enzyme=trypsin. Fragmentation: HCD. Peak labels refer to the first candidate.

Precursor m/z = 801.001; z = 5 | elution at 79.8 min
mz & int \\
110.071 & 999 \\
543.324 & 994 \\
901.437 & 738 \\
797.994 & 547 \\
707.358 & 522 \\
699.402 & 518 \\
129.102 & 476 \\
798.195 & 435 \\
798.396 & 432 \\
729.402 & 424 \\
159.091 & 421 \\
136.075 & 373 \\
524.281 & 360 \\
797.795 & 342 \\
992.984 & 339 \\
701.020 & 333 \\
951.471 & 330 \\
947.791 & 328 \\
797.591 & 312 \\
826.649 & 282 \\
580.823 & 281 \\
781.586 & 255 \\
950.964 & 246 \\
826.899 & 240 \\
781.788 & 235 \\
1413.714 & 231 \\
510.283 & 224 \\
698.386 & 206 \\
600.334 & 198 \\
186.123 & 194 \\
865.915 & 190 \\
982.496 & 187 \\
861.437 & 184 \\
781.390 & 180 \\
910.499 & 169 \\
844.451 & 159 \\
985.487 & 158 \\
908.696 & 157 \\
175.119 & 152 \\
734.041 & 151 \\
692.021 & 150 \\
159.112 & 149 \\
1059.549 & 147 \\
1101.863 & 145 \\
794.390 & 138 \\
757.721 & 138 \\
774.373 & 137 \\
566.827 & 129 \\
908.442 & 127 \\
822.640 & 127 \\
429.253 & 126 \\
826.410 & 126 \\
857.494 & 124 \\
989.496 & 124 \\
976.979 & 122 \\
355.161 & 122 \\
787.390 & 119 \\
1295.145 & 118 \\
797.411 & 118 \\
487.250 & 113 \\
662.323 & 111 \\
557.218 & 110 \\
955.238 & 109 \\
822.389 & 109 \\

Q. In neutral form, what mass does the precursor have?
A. Take the m/z, subtract 1.00728, multiply what remains by 5, and you get 3999.969 Da.

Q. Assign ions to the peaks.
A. 175.119 y(1), 543.324 y(5), 729.402 y(6), 857.494 y(7), 429.253 y(7)^2+, 1059.549 y(9), 1413.714 y(12), 707.358 y(12)^2+, 865.915 y(14)^2+, 901.437 y(15)^2+, 950.964 y(16)^2+, 947.791 y(23)^3+, 985.487 y(24)^3+, 487.250 b(5), 600.334 b(6), 699.402 b(7), 910.499 b(9), 524.281 b(10)^2+, 580.823 b(11)^2+, 982.496 b(17)^2+, 701.020 b(18)^3+, 734.041 b(19)^3+, 757.721 b(20)^3+, 159.112 a(2), 797.591 prec-NH3^5+, 186.123 GK internal, 355.161 PEQ internal, 557.218 PEQSD internal, 110.071 imm. H, 136.075 imm. Y, 159.091 imm. W, 797.795 prec-NH3^5+ M+1, 797.994 prec-NH3^5+ M+2, 798.195 prec-NH3^5+ M+3, 951.471 y(16)^2+ M+1

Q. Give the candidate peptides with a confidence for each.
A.
#1 VSGKDLVPNHLSYYLYNHVAMWPEQSDKWPTAVR	0.99

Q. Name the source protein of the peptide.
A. Leucine--tRNA ligase, cytoplasmic (LARS1, Q9P2J5), residues 672 to 705.

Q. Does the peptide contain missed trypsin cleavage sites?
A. It contains 2, located after K4 and K28.

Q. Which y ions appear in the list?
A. y1, y5, y6, y7, y9, y12, y14, y15, y16, y23 and y24.

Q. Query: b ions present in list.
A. b5, b6, b7, b9, b10, b11, b17, b18, b19 and b20.